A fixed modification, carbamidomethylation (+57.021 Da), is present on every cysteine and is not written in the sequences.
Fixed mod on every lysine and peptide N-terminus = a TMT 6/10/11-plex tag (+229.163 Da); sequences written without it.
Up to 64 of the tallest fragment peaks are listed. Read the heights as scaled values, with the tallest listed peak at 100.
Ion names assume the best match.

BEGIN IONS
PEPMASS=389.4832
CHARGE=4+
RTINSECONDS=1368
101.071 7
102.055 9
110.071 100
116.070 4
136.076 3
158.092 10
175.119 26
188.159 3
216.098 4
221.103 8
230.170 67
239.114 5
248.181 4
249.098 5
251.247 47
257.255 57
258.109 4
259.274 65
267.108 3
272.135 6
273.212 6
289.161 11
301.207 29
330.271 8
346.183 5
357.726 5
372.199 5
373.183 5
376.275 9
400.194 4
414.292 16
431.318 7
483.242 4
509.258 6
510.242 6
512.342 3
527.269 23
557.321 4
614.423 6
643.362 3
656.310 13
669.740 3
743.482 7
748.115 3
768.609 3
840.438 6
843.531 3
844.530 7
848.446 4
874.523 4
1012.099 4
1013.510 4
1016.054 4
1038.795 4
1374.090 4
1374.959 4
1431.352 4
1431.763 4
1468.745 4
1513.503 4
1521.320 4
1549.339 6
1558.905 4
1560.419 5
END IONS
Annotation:
101.071	imm. Q
102.055	imm. E
110.071	imm. H
158.092	y1-NH3
175.119	y1
230.170	whole tag
272.135	y2-NH3
273.212	a1
289.161	y2
301.207	b1
372.199	y3-H2O
373.183	y3-NH3
414.292	b2
509.258	y4-H2O
510.242	y4-NH3
527.269	y4
656.310	y5
Hits: {"ALKQEHTNR": 0.99}
Calculated monoisotopic mass: 1553.9044 Da | Precursor error: -0.4 ppm | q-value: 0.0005 | Protein match: Transcriptional repressor p66 coiled-coil MBD2-interaction domain-containing protein (MGAL_10B093182, A0A8B6DHK7) | Protein positions: 490-498 | Protein's organism: Mytilus galloprovincialis | Stretches of unproven order: K3-Q4, H6-T7

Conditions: The analysed material came from Mytilus galloprovincialis. Sample details: run type: fraction series; material: gills; mixed conditions: control, solvent control (acetone) and TDCPP 10 µg/L at 7 and 28 days; extract: high pH reversed-phase peptide fraction; fraction: fraction 6. Digestion enzyme: trypsin. Recorded on LTQ Orbitrap Elite.